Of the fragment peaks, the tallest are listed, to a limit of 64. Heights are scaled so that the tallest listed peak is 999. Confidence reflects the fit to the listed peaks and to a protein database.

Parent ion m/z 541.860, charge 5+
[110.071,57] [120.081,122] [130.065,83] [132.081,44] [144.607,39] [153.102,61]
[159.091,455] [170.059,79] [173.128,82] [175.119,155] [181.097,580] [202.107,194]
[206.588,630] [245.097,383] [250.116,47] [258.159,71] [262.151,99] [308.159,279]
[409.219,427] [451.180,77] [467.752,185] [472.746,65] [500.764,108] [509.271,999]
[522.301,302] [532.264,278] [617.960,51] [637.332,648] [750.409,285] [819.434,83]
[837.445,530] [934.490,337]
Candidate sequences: no reliable match

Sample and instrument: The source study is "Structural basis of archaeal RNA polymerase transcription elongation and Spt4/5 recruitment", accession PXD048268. Species of origin: Pyrococcus furiosus. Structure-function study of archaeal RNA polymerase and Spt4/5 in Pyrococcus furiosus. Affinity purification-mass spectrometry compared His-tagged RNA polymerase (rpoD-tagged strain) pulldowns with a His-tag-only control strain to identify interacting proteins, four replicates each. Experimental condition: strain: HisOnly; material: His-tag affinity eluate from cell lysate; genotype: plasmid expressing 6xHis-tag only; treatment: pulldown bait: His-tag only (control); time: 12 hours growth; medium: half-strength SME with yeast extract, peptone, pyruvate; setting: 95 °C, anaerobic. The sample was digested using trypsin. The measurements were made on Q Exactive HF.